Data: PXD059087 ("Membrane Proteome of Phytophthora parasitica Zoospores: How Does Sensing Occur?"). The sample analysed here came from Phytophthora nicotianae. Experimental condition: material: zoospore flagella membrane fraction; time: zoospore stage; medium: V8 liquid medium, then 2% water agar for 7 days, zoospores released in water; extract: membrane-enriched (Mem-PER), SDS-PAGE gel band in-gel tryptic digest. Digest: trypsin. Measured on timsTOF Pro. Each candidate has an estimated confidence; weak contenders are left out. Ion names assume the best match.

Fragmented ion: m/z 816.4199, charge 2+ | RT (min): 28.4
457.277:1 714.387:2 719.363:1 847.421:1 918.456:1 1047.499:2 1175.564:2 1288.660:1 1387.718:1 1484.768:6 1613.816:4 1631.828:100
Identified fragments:
y7	719.363
y8 +Q	847.421
y9 +A	918.456
y10 +Q[Deamidated]	1047.499
y11 +Q	1175.564
y12 +L	1288.660
y13 +V	1387.718
y14 +P	1484.768
b6	714.387
precursor	1631.828
Best hit: FPVLQQ[Deamidated]AQDATGVEK
Est. probability: 95%
Alternatives: FPVLQ[Deamidated]QAQDATGVEK, probability 5%
Modifications: deamidation on Q6
Formula: C72H114N18O25
Error: +3.1 ppm
Backbone bonds with an ion: 8 of 14